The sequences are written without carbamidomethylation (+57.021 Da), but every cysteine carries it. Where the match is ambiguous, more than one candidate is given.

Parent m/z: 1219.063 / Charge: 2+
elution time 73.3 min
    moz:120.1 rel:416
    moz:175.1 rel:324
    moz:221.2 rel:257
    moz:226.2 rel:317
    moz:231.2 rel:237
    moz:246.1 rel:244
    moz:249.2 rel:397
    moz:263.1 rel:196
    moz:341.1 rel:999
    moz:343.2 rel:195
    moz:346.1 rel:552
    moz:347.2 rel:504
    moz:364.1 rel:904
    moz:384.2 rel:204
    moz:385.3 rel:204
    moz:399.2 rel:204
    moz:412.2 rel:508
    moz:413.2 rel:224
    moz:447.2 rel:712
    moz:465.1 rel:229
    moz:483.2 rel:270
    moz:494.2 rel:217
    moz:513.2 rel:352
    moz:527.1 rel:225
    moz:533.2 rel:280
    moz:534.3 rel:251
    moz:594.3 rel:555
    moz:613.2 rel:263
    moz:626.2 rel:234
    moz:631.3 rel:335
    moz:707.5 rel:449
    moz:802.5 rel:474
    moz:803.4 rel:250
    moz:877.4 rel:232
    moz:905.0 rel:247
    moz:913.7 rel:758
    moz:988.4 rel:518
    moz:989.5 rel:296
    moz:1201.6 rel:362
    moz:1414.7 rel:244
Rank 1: FTDFTPQDAPTEVWGNHFTAR (near certain)
Modified residues: none; Theoretical neutral mass: 2436.1135 Da; Bond coverage: 10 of 20; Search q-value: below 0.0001; Precursor neutral mass: 2436.111 Da; Stretches of unproven order: F1-T2, F4-T5, P6-A9, P10-V13, G15-N16, F18-T19
Explained peaks:
364.1	b3
913.7	y16 2+
594.3	b5-H2O
346.1	b3-H2O
988.4	y8
802.5	y7
249.2	b2
631.3	y5
175.1	y1
989.5	y8 13C
483.2	a4
613.2	y5-H2O
221.2	a2
803.4	y7 13C
246.1	y2
1414.7	y12
231.2	b2-H2O
494.2	y4

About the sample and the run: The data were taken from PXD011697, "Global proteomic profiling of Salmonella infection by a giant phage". This sample is of Salmonella phage SPN3US origin. Digest: trypsin. Instrument = Orbitrap Fusion Lumos. MS2 resolution: low (0.5 m/z tolerance).